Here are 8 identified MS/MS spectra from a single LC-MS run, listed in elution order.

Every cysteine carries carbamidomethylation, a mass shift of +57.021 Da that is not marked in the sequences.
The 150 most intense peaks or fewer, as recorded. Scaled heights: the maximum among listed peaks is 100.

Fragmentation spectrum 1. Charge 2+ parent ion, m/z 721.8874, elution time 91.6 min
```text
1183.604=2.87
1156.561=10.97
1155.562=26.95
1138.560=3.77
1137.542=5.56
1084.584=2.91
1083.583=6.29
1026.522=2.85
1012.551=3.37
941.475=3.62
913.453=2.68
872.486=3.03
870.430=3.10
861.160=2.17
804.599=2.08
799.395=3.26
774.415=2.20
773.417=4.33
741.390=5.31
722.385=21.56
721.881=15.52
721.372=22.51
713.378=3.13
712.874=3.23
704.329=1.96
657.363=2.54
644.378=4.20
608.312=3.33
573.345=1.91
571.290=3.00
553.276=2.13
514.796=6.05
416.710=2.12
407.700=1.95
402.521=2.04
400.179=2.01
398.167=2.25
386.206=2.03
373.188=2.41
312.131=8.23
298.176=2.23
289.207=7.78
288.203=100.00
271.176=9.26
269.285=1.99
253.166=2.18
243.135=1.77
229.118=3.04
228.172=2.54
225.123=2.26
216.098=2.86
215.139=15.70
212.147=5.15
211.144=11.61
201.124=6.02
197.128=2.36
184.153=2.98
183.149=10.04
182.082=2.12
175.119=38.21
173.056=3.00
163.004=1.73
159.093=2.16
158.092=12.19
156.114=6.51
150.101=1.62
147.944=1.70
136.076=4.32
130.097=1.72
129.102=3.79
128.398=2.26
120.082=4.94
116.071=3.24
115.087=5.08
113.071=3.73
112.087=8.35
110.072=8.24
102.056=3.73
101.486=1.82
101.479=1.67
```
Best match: EIGDRVEAAVDLR
Confidence: 99%
Matched intensity: 65% | Backbone bonds with an ion: 10 of 12 | Observed mass: 1441.760 Da
Peak labels: 175.119 is y1 | 288.203 is y2 | 644.378 is y6 | 773.417 is y7 | 872.486 is y8 | 514.796 is y9²⁺ | 657.363 is y12²⁺ | 243.135 is b2 | 571.290 is b5 | 799.395 is b7 | 870.430 is b8 | 941.475 is b9 | 1155.562 is b11 | 158.092 is y1-NH3 | 271.176 is y2-NH3 | 386.206 is y3-NH3 | 1183.604 is y11-NH3 | 225.123 is b2-H2O | 553.276 is b5-H2O | 1137.542 is b11-H2O | 102.056 is a1 | 215.139 is a2 | 712.874 is precursor-H2O²⁺ | 721.881 is precursor²⁺ | 173.056 is int GD | 201.124 is int VE-CO | 229.118 is int VE | 112.087 is immonium R-NH3 | 289.207 is y2 M+1 | 713.378 is precursor-H2O²⁺ M+1 | 722.385 is precursor²⁺ M+1 | 774.415 is y7 M+1 | 1156.561 is b11 M+1

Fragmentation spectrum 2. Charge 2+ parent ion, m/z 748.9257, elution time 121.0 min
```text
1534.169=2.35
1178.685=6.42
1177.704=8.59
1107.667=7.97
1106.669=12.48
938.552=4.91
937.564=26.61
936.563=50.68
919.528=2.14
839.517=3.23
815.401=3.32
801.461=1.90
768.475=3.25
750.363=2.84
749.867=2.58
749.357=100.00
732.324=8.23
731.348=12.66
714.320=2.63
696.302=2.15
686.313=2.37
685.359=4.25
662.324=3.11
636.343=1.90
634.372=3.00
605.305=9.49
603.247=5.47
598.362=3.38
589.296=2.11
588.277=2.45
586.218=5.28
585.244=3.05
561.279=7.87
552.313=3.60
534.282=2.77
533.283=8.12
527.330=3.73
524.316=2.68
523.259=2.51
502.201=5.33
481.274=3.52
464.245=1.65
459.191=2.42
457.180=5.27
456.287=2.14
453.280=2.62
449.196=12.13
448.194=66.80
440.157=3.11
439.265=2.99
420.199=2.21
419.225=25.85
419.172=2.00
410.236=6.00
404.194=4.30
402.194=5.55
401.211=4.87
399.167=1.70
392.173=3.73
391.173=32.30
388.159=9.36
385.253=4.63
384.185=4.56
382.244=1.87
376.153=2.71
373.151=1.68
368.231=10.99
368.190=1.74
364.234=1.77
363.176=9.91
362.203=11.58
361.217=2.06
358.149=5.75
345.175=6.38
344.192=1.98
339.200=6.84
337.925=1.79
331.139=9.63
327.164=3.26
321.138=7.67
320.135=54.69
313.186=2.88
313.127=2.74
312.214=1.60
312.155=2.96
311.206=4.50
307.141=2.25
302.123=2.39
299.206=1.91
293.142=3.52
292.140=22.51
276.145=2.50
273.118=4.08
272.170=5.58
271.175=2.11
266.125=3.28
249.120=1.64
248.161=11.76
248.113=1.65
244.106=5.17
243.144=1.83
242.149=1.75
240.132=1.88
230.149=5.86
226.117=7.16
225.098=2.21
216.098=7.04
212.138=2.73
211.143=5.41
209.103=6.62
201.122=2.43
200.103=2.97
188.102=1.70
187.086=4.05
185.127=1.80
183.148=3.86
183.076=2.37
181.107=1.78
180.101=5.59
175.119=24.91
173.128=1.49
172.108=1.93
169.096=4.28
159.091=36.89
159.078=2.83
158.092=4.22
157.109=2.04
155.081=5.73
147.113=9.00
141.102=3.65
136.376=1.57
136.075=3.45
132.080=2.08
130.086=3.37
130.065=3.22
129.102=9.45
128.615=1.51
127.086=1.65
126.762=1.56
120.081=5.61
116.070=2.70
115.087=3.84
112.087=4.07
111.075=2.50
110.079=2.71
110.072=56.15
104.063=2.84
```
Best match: [-17.0265]-QAHAGLPAGLAAAPLR
Confidence: 99%
Matched intensity: 51% | Backbone bonds with an ion: 11 of 15 | Observed mass: 1495.837 Da
Peak labels: 175.119 is y1 | 385.253 is y3 | 527.330 is y5 | 598.362 is y6 | 768.475 is y8 | 839.517 is y9 | 936.563 is y10 | 1106.669 is y12 | 1177.704 is y13 | 183.076 is b2 | 320.135 is b3 | 391.173 is b4 | 448.194 is b5 | 561.279 is b6 | 157.109 is y1-H2O | 158.092 is y1-NH3 | 271.175 is y2-NH3 | 368.231 is y3-NH3 | 439.265 is y4-NH3 | 919.528 is y10-NH3 | 302.123 is b3-H2O | 155.081 is a2 | 292.140 is a3 | 363.176 is a4 | 420.199 is a5 | 533.283 is a6 | 141.102 is int PA-CO | 169.096 is int PA | 181.107 is int AH-CO | 183.148 is int LP-CO | 185.127 is int LA | 209.103 is int AH | 211.143 is int LP | 226.117 is int PAG | 240.132 is int AAP | 242.149 is int AGL | 266.125 is int HAG | 313.186 is int AGLA | 339.200 is int AGLP | 481.274 is int PAGLAA | 110.072 is immonium H | 112.087 is immonium R-NH3 | 111.075 is immonium H M+1 | 293.142 is a3 M+1 | 321.138 is b3 M+1 | 392.173 is b4 M+1 | 449.196 is b5 M+1 | 534.282 is a6 M+1 | 937.564 is y10 M+1 | 1107.667 is y12 M+1

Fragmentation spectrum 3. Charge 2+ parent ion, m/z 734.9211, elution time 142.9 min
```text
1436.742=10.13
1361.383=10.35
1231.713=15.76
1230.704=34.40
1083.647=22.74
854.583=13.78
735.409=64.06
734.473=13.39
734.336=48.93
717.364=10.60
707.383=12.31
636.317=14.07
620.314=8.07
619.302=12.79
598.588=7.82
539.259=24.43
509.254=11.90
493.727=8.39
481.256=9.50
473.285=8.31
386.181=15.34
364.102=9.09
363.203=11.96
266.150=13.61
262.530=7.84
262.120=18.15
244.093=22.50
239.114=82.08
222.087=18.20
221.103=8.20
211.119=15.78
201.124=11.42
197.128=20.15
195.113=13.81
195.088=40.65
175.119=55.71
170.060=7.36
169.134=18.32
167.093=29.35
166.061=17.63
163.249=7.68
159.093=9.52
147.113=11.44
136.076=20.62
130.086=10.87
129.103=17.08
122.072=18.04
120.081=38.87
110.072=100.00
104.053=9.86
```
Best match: THFNDQLVLLLR
Confidence: 90%
Matched intensity: 43% | Backbone bonds with an ion: 4 of 11 | Observed mass: 1467.828 Da
Peak labels: 175.119 is y1 | 854.583 is y7 | 1083.647 is y9 | 1230.704 is y10 | 239.114 is b2 | 386.181 is b3 | 221.103 is b2-H2O | 211.119 is a2 | 244.093 is int DQ | 262.120 is int FN | 110.072 is immonium H | 120.081 is immonium F | 1231.713 is y10 M+1

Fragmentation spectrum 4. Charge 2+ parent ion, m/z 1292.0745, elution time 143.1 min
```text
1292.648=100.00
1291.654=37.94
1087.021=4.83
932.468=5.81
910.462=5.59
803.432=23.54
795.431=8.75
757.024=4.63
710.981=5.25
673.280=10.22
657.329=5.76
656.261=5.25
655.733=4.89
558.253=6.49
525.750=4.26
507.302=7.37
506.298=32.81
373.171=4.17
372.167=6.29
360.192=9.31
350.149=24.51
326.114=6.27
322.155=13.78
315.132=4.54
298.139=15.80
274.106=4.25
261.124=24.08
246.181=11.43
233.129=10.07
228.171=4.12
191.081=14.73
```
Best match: YWWNAETGESTYYEPAEPYVK
Confidence: 90%
Matched intensity: 46% | Backbone bonds with an ion: 5 of 20 | Observed mass: 2582.134 Da
Peak labels: 246.181 is y2 | 506.298 is y4 | 803.432 is y7 | 932.468 is y8 | 350.149 is b2 | 228.171 is y2-H2O | 322.155 is a2 | 233.129 is int PY-CO | 261.124 is int PY | 298.139 is int EPA | 360.192 is int PYV | 372.167 is int WNA | 558.253 is int PAEPY | 507.302 is y4 M+1

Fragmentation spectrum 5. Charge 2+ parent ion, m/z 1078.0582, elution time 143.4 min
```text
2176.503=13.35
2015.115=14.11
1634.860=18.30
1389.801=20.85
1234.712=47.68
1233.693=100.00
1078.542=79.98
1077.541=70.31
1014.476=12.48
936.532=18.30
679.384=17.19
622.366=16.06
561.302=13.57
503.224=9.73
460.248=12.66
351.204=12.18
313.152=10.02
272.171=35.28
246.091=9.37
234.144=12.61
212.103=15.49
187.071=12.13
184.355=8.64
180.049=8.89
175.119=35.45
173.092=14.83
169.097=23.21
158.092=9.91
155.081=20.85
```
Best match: ATYGGAGGMGVPSLGSLGPPGVPR
Confidence: 90%
Matched intensity: 49% | Backbone bonds with an ion: 9 of 23 | Observed mass: 2154.102 Da
Peak labels: 175.119 is y1 | 272.171 is y2 | 622.366 is y6 | 679.384 is y7 | 936.532 is y10 | 1233.693 is y13 | 1389.801 is y15 | 1634.860 is y18 | 173.092 is b2 | 158.092 is y1-NH3 | 155.081 is b2-H2O | 503.224 is b6-H2O | 246.091 is int GGM | 351.204 is int PPGV

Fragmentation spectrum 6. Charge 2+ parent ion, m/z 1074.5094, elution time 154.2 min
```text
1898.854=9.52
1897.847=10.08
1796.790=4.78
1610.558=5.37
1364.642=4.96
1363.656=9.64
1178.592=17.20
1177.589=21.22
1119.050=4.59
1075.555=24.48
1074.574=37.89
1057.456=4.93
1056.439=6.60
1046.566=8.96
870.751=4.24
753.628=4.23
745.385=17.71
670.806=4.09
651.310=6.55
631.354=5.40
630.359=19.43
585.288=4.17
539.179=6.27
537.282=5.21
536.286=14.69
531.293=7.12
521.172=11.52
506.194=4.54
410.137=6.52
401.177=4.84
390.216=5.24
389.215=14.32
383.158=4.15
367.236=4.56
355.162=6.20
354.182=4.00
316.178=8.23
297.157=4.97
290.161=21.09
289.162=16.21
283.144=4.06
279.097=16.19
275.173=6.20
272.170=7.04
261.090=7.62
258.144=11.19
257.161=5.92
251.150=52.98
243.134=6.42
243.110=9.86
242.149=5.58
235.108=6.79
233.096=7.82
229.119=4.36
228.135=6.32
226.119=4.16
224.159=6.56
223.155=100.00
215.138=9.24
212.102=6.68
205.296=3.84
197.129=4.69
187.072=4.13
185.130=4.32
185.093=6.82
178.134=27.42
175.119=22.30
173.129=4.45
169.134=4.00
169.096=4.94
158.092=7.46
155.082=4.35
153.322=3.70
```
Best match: HITFGGGDADGLFDDVLEGGR
Confidence: 90%
Matched intensity: 45% | Backbone bonds with an ion: 9 of 20 | Observed mass: 2147.004 Da
Peak labels: 175.119 is y1 | 289.162 is y3 | 531.293 is y5 | 630.359 is y6 | 745.385 is y7 | 1177.589 is y11 | 1363.656 is y13 | 1796.790 is y18 | 1897.847 is y19 | 251.150 is b2 | 158.092 is y1-NH3 | 401.177 is y4-NH3 | 223.155 is a2 | 187.072 is int DA | 197.129 is int IT-H2O | 215.138 is int IT | 243.134 is int LE | 224.159 is a2 M+1 | 1178.592 is y11 M+1 | 1898.854 is y19 M+1

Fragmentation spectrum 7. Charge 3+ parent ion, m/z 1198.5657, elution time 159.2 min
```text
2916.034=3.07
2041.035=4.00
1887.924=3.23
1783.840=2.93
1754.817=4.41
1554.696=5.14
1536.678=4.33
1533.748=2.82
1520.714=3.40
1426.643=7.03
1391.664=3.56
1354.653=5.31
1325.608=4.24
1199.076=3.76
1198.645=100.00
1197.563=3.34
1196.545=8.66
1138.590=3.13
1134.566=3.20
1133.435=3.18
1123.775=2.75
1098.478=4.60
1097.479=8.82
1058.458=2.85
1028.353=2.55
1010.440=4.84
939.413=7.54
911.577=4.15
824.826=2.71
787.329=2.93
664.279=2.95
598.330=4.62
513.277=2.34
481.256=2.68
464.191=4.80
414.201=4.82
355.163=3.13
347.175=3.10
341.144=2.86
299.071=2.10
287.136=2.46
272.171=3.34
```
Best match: AIVDQAVEAGREDEEAATALQTEVSAFQAECER
Confidence: 90%
Matched intensity: 34% | Backbone bonds with an ion: 12 of 32 | Observed mass: 3592.675 Da
Peak labels: 464.191 is y3 | 664.279 is y5 | 939.413 is y7 | 1010.440 is y8 | 1097.479 is y9 | 1196.545 is y10 | 1325.608 is y11 | 1426.643 is y12 | 1554.696 is y13 | 598.330 is b6 | 1354.653 is b13 | 1754.817 is b17 | 287.136 is y2-NH3 | 1536.678 is y13-H2O | 347.175 is int AFQ | 414.201 is int VDQA | 1098.478 is y9 M+1

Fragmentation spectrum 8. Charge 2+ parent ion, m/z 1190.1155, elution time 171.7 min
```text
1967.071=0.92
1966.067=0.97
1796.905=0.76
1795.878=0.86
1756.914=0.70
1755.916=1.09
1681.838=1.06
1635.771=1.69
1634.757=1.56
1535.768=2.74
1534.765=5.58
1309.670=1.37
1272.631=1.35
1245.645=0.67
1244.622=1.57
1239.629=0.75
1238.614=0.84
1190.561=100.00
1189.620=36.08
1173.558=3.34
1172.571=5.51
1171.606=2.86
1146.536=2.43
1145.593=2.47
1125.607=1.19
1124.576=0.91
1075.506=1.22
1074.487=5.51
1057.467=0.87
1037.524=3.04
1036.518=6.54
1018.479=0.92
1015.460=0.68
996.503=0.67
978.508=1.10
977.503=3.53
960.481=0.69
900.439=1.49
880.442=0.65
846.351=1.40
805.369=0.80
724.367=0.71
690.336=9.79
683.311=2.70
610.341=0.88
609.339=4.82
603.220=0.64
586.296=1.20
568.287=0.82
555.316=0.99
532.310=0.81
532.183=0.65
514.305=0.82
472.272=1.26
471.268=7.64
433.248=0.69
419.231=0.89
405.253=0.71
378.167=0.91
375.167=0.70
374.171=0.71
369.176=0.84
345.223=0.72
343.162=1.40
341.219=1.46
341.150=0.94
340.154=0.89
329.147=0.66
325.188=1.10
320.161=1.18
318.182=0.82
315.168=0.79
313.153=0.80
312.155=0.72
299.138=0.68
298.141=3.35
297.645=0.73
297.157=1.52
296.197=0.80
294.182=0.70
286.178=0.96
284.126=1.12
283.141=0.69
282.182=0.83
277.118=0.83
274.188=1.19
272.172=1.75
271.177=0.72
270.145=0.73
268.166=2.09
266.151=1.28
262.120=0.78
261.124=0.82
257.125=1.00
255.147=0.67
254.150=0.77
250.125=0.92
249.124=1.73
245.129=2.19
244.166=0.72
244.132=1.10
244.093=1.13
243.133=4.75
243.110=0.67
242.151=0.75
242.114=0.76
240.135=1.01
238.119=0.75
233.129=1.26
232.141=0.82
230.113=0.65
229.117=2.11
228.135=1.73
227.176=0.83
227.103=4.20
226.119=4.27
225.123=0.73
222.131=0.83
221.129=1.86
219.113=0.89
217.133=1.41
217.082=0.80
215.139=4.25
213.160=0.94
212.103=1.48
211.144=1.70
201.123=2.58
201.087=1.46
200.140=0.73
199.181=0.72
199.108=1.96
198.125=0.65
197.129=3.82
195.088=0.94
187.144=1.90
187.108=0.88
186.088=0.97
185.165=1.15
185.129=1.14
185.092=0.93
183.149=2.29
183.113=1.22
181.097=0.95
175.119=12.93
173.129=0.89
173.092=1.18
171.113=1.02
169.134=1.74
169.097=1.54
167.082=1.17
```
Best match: IEIDINFPQANFPGVDYGTLR
Confidence: 99%
Matched intensity: 15% | Backbone bonds with an ion: 12 of 20 | Observed mass: 2378.216 Da
Peak labels: 175.119 is y1 | 609.339 is y5 | 724.367 is y6 | 880.442 is y8 | 977.503 is y9 | 1124.576 is y10 | 1238.614 is y11 | 1309.670 is y12 | 1534.765 is y14 | 1681.838 is y15 | 1795.878 is y16 | 243.133 is b2 | 271.177 is y2-NH3 | 960.481 is y9-NH3 | 225.123 is b2-H2O | 215.139 is a2 | 254.150 is int PGV | 297.157 is int PQA | 343.162 is int DIN | 369.176 is int PGVD | 378.167 is int VDY | 610.341 is y5 M+1 | 978.508 is y9 M+1 | 1535.768 is y14 M+1

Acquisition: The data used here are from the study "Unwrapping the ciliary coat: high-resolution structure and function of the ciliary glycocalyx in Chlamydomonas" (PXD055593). Sampled organism(s): Chlamydomonas reinhardtii. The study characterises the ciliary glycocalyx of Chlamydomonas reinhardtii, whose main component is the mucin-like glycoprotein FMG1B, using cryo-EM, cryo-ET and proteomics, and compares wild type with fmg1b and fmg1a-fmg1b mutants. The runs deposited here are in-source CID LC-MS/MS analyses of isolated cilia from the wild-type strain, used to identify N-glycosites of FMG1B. Recorded for this sample: strain: M32; genotype: wild type; material: isolated cilia. enzyme=trypsin. Measured on Q Exactive HF (HCD).